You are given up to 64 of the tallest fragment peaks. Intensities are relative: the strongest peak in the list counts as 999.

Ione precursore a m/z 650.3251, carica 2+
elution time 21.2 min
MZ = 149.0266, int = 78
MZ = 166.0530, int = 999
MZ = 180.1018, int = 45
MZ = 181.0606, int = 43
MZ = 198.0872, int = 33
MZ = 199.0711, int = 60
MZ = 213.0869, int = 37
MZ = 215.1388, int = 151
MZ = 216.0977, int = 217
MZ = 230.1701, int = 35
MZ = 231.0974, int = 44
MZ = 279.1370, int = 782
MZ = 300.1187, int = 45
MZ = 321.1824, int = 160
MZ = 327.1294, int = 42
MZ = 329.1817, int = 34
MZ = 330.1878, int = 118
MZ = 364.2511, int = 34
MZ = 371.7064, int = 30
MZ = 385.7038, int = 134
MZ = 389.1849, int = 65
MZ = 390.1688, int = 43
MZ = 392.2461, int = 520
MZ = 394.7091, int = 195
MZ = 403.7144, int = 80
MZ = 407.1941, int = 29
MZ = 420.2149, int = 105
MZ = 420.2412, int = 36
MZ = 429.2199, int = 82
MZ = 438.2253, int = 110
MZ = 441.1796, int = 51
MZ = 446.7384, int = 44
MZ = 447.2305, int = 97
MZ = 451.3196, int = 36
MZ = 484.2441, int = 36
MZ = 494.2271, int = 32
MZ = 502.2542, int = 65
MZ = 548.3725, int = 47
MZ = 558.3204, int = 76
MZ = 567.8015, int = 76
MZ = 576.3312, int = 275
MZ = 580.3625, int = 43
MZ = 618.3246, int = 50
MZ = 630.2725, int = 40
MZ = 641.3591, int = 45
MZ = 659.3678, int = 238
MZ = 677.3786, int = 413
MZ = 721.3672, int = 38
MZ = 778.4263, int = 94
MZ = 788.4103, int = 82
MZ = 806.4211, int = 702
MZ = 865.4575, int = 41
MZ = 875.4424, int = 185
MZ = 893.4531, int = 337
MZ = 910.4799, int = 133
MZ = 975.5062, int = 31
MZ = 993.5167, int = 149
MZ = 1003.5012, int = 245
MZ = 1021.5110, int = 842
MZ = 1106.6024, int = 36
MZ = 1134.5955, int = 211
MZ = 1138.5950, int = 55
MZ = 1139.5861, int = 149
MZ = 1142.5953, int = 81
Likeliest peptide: (tmtpro)-SPSTESQLM(ox) (99%)
Mods: a TMTpro tag on the N-terminus and oxidation on M9 | Molecular formula: C47[13C]7H91N11[15N]2O21S | Share of listed intensity explained: 74% | Organism: Mus musculus | Precursor neutral mass: 1298.636 Da | Specificity: one end was not made by the enzyme | Order not fixed by the main ion series: P2-S3
Explained peaks: 166.0530 y1+, 198.0872 int. SQ-H2O, 213.0869 int. TE-H2O, 215.1388 y2-CH4SO+, 216.0977 int. SQ, 231.0974 int. TE, 279.1370 y2+, 329.1817 int. SQL, 364.2511 a1+, 389.1849 y3-H2O+, 390.1688 y3-NH3+, 392.2461 b1+, 407.1941 y3+, 494.2271 y4+, 558.3204 b3-H2O+, 576.3312 b3+, 618.3246 parent-CH4SO++, 630.2725 int. PSTESQ, 659.3678 b4-H2O+, 677.3786 b4+, 778.4263 a5+, 788.4103 b5-H2O+, 806.4211 b5+, 865.4575 a6+, 875.4424 b6-H2O+, 893.4531 b6+, 993.5167 a7+, 1003.5012 b7-H2O+, 1021.5110 b7+, 1106.6024 a8+, 1134.5955 b8+

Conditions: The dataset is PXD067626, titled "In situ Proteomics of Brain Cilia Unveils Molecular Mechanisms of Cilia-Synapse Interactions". This one is from Mus musculus. Experimental condition: extract: streptavidin-enriched biotinylated proteins; fraction: fraction 1. Digest: trypsin. The data were collected using HCD fragmentation.